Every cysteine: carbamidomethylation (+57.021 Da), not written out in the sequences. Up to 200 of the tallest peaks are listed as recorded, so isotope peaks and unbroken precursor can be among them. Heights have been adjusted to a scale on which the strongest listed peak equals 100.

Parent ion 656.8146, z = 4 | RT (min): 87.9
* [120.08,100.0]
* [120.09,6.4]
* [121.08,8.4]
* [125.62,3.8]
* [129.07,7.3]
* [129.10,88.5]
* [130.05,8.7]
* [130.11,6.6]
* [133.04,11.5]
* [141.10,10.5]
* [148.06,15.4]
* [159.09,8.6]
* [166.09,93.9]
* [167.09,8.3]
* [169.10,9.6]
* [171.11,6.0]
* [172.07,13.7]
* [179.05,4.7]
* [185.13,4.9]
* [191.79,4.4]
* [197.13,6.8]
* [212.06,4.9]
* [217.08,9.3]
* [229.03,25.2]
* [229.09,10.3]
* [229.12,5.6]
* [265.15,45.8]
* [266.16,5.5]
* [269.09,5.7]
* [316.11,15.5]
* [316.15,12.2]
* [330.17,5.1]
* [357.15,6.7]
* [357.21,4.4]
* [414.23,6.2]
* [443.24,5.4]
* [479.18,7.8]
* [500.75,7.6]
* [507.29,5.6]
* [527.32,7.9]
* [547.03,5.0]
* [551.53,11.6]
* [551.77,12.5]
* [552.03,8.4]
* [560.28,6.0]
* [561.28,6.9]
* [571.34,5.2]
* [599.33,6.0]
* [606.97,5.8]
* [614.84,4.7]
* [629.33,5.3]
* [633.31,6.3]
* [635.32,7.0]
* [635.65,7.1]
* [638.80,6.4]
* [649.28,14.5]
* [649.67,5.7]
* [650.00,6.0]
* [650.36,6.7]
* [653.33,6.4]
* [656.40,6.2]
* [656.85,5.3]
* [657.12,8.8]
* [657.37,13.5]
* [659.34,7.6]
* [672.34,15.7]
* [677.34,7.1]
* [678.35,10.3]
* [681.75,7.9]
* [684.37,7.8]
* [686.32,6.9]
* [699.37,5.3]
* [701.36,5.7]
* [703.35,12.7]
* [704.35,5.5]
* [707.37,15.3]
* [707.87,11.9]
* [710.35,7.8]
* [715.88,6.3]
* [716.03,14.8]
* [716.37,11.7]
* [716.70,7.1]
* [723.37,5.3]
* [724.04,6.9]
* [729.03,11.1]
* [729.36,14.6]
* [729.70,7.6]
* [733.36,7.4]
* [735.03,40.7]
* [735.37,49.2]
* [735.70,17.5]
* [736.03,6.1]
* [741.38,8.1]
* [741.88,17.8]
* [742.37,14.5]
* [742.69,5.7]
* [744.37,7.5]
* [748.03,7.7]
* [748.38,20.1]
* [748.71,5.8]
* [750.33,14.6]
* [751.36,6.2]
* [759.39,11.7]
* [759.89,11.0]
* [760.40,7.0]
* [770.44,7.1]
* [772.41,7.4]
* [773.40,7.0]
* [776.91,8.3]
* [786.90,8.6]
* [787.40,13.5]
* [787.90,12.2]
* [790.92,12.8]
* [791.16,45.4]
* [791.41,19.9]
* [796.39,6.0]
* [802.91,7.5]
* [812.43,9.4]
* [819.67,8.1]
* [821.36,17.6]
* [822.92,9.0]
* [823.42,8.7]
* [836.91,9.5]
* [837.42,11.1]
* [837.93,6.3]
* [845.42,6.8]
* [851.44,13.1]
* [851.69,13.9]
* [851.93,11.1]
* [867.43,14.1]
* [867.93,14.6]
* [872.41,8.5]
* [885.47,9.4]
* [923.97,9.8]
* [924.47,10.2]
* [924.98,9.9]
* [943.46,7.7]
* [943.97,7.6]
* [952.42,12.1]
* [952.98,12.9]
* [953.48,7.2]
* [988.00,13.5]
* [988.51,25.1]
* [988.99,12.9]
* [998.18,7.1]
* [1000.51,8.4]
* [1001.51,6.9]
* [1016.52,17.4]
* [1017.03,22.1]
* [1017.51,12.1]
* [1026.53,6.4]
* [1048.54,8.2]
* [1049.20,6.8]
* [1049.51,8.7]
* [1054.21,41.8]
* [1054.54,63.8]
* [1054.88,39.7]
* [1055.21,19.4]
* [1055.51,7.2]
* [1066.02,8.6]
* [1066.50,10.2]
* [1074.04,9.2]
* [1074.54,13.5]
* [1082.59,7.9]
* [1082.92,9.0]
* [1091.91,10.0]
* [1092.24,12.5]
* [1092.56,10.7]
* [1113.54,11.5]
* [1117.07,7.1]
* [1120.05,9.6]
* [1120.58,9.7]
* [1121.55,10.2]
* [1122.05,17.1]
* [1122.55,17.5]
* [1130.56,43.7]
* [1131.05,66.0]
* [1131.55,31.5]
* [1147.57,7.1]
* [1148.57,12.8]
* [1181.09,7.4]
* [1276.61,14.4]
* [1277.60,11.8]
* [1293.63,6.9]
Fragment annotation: y_1 +C = 179.05; y_2 +H = 316.11; y_3 +Y = 479.18; y_5 +GL = 649.28; y_6 +T = 750.33; y_7 +A = 821.36; y_8 +M = 952.42; b_3 +KLD = 357.21; b_5 +EL = 599.33; b_13 2+ = 707.37; b_14 2+ +C = 787.40; b_15 2+ +V = 836.91; b_18 2+ +MAT = 988.51; b_18 3+ = 659.34; b_19 3+ +G = 678.35; b_20 3+ +L = 716.03; immonium C(cam) = 133.04; immonium W = 159.09; b_13 2+ iso1 = 707.87; b_20 3+ iso1 = 716.37; b_20 3+ iso2 = 716.70; b_14 2+ iso1 = 787.90; b_15 2+ iso1 = 837.42; b_15 2+ iso2 = 837.93
Leading candidate: KLDELGSKGLWADCVMATGLYHC
Estimated probability: 90%
Molecular formula: C114H178N30O35S3 | Error: +2.3 ppm | Backbone bonds with an ion: 12 of 22 | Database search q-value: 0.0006 | Source protein: Claudin-11 (CLDN11, O75508) | Residues: 43-65 | Species: Homo sapiens | Precursor neutral mass: 2623.229 Da
Probable second peptide in the scan: KVGELKDDDFEKISELGAGNGGVVF (4+), giving y_1 = 166.09; y_2 = 265.15; b_5 = 527.32; b_8 = 885.47; b_10 = 1147.57; b_11 = 1276.61

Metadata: Taxonomy: Homo sapiens. Experimental condition: material: frontal cortex; clinical group: Alzheimer's disease. Digestion protease: Lys-N. Instrument: Orbitrap Eclipse, HCD.